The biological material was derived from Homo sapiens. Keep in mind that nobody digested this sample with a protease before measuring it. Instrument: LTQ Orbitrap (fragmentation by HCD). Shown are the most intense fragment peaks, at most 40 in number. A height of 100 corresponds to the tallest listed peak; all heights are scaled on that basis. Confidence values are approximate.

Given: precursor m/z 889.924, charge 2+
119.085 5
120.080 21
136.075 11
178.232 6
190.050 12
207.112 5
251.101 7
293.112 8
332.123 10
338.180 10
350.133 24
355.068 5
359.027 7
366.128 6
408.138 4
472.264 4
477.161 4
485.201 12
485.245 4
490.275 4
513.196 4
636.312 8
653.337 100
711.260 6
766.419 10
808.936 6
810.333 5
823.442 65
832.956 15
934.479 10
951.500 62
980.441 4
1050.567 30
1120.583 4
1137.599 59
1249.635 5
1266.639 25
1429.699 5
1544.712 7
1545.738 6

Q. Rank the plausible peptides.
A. FSDYESVQGLPAFRY (near certain)

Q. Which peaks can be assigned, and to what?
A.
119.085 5 ?
120.080 21 imm F
136.075 11 imm Y
178.232 6 ?
190.050 12 ?
207.112 5 a2
251.101 7 ?
293.112 8 internal YE
332.123 10 b3-H2O
338.180 10 y2
350.133 24 b3
355.068 5 ?
359.027 7 ?
366.128 6 internal SDY
408.138 4 internal DYE
472.264 4 internal PAFR
477.161 4 ?
485.201 12 a4
485.245 4 y3
490.275 4 ?
513.196 4 b4
636.312 8 y5-NH3
653.337 100 y5
711.260 6 b6-H2O
766.419 10 y6
808.936 6 ?
810.333 5 b7-H2O
823.442 65 y7
832.956 15 ?
934.479 10 y8-NH3
951.500 62 y8
980.441 4 ?
1050.567 30 y9
1120.583 4 ?
1137.599 59 y10
1249.635 5 ?
1266.639 25 y11
1429.699 5 y12
1544.712 7 ?
1545.738 6 ?

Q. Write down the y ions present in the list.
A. y2, y3, y5, y6, y7, y8, y9, y10, y11 and y12.

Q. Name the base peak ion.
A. For m/z 653.337, the assignment is y5: the last 5 residues (PAFRY), charge 1+.

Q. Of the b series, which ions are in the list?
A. b3 and b4.